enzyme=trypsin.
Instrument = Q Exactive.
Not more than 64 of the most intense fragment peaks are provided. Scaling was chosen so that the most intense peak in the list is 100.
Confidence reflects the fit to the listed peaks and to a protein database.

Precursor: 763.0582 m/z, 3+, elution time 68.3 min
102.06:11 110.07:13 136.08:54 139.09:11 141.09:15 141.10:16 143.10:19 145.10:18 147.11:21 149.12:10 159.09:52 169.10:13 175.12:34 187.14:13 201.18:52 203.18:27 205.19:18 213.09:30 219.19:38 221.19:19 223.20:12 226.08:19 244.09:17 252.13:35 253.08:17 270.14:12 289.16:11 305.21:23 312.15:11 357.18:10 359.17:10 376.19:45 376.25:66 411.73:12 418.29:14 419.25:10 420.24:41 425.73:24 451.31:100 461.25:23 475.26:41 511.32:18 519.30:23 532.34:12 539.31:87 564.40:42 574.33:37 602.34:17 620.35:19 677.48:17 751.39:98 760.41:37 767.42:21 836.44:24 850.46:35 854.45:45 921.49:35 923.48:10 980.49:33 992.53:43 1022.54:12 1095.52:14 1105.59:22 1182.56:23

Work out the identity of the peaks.
175.12: y1 +R | 289.16: y2 +N | 376.19: y3 +S | 475.26: y4 +V | 574.33: y5 +V | 760.41: y6 +W | 923.48: y7 +Y | 980.49: y8 +G | 1095.52: y9 +D | 1182.56: y10 +S | 376.25: b1 +(+304.21)-A | 539.31: b2 +Y | 751.39: b4 +PD | 850.46: b5 +V | 921.49: b6 +A | 992.53: b7 +A | 359.17: y3-NH3 | 511.32: a2 | 213.09: PD internal | 312.15: PDV internal | 357.18: DVAA internal | 136.08: Y immonium | 159.09: W immonium

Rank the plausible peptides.
(+304.21)-AYPDVAALSDGYWVVSNR (high, 99%)

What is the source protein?
Tripeptidyl-peptidase 1 (TPP1, O14773), residues 448 to 465.

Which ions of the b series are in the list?
b1, b2, b4, b5, b6 and b7.

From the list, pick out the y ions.
y1, y2, y3, y4, y5, y6, y7, y8, y9 and y10.